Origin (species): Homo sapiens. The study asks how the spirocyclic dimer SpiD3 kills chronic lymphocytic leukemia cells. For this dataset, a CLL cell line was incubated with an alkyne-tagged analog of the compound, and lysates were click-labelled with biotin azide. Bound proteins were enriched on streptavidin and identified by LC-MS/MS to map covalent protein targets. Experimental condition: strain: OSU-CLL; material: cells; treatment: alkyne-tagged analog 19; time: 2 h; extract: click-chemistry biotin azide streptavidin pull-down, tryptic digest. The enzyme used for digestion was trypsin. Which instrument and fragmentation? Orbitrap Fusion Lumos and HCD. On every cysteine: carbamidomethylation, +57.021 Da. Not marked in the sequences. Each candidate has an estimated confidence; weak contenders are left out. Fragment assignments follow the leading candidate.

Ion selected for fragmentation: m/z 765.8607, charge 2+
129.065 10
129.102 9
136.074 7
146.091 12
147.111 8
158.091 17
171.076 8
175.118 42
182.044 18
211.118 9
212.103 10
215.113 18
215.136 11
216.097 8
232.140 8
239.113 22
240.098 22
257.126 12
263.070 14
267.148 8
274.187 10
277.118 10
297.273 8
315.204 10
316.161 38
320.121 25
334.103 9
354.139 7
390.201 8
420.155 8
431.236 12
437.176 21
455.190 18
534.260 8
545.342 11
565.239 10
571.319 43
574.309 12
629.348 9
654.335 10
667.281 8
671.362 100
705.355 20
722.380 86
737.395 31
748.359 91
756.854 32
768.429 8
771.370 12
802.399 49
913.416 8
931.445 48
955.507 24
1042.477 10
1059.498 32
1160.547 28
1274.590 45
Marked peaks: y1 +R = 175.12, y2 +V = 274.19, y4 +WN = 574.31, y5 +P = 671.36, y6 +M = 802.40, y7 +E = 931.45, y8 +Q = 1059.50, y9 +T = 1160.55, y10 +N = 1274.59, b2 +QQ = 257.13, y1-NH3 = 158.09, y5-NH3 = 654.34, y8-NH3 = 1042.48, b2-H2O = 239.11, b2-NH3 = 240.10, b3-NH3 = 354.14, b4-NH3 = 455.19, prec-H2O++ = 756.85, NT internal = 216.10
Rank 1: QQNTQEMPWNVR, very high, 99%
Chemical formula: C64H99N21O21S | Calculated mass: 1529.7045 Da | Error: +1.5 ppm | Matched intensity: 44% | Bonds covered: 9 of 11 | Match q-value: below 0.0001 | Taxon: Homo sapiens | Residues whose order the peaks leave open: W9-N10